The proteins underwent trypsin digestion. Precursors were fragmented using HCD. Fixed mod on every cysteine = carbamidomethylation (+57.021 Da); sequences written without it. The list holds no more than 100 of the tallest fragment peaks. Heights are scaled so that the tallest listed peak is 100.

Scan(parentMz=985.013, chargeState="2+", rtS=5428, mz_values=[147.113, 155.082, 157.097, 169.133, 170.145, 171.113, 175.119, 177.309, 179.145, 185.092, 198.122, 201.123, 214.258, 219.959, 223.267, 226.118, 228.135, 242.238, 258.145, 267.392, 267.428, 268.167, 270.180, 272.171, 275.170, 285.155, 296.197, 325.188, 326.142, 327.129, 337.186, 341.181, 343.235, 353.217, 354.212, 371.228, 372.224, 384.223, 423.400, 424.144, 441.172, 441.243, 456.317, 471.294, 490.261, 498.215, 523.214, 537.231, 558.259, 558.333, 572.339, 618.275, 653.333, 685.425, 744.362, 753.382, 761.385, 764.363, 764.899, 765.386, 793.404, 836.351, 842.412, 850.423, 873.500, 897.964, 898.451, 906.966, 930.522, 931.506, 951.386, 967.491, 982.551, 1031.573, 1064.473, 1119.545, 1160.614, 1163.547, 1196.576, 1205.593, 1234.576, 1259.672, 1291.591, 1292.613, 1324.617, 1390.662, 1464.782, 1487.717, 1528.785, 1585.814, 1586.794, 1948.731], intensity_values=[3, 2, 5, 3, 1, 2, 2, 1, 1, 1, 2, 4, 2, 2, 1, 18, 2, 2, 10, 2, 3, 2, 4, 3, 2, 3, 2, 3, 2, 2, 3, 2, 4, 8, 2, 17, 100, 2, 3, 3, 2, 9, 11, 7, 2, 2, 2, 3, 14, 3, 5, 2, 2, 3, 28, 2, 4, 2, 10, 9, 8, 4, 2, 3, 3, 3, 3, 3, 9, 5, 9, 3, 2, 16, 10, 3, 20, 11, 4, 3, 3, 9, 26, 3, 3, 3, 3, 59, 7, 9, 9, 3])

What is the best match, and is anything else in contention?
[Carbamyl]-LLNGPGDVETGTSITVPQK (very high)

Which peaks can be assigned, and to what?
147.113 [y1], 155.082 [GP internal], 157.097 [b1], 198.122 [PQ-CO internal], 201.123 [SI internal], 226.118 [PQ internal], 228.135 [LN internal], 258.145 [y2-NH3], 270.180 [b2], 275.170 [y2], 285.155 [LNG internal], 325.188 [VPQ internal], 326.142 [NGPG internal], 327.129 [GPGD internal], 354.212 [y3-H2O], 372.224 [y3], 384.223 [b3], 441.243 [b4], 471.294 [y4], 498.215 [PGDVE internal], 572.339 [y5], 685.425 [y6], 764.899 [y15^2], 793.404 [y16^2], 850.423 [y17^2], 873.500 [y8], 897.964 [y18-H2O^2], 898.451 [y18-NH3^2], 906.966 [y18^2], 930.522 [y9], 1031.573 [y10], 1160.614 [y11], 1259.672 [y12], 1528.785 [y15], 1585.814 [y16]

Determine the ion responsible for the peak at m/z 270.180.
Peak m/z 270.180 -> b2: the first 2 residues (LL), charge 1+.

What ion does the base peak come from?
m/z 372.224 is assigned as y3, that is, the last 3 residues (PQK), charge 1+.